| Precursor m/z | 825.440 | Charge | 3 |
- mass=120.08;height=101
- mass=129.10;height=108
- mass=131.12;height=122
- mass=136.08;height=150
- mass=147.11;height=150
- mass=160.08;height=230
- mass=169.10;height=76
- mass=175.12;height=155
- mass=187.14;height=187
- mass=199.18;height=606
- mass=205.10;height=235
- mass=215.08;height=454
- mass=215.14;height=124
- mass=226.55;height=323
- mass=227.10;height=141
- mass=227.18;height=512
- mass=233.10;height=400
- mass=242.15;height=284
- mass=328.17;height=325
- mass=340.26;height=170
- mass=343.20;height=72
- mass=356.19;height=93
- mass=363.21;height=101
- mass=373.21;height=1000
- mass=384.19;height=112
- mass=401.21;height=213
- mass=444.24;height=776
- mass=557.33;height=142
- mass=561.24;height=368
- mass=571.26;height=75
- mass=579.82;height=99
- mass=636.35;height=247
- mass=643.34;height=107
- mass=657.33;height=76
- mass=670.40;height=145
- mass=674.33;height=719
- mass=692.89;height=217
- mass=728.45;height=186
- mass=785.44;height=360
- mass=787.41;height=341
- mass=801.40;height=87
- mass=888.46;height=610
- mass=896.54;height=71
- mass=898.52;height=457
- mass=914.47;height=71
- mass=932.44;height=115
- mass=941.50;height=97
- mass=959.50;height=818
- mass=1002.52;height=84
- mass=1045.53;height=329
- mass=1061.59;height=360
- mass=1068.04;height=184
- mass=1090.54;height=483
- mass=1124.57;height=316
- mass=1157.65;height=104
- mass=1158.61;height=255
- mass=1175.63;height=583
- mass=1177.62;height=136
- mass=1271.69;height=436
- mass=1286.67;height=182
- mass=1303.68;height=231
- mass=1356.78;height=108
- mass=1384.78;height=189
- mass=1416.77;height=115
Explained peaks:
ion	m/z
Imm-F	120.08
internal PA	169.10
y1	175.12
internal TI-28	187.14
a2	199.18
internal TI	215.14
internal PE	227.10
b2	227.18
b3	340.26
y3-17	384.19
y3	401.21
y4	561.24
b12^2	636.35
y5	674.33
b13^2	692.89
b6	728.45
y6	787.41
y7	888.46
b8	896.54
y8	959.50
y18^2	1002.52
y19^2	1068.04
y9	1090.54
y20^2	1124.57
b11	1157.65
b12	1271.69
a13	1356.78
b13	1384.78
Best match: LLLMTRPAFGGNLMATIIC[Carbamidomethyl]PER
Certainty: 0.99
Explained intensity: 47%
Protein match: Electron transfer flavoprotein, alpha subunit (Ferpe_1162, H9UCL8)
Residues: 129-150
Residues whose order the peaks leave open: T5-R6, P7-A8, F9-G11, P20-E21
Probably co-isolated: MTLQNYIDLIAPEK (2+, m/z 824.93): y1 147.11, b2 233.10, y3 373.21, y4 444.24, y5 557.33, y7 785.44, y8 898.52, y9 1061.59, y10 1175.63, y11 1303.68, y12 1416.77

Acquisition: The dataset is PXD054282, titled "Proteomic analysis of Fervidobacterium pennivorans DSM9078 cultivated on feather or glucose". Species of origin: Fervidobacterium pennivorans DSM 9078. Proteins were extracted by bead-beating, briefly run into SDS-PAGE as a single band, alkylated and digested with trypsin. Peptides were analysed on an Orbitrap Exploris 480 in data-dependent mode and quantified by spectral counting. Experimental condition: strain: DSM 9078; genome: CP003260. Digestion protease: trypsin. Spectrometer: Orbitrap Exploris 480.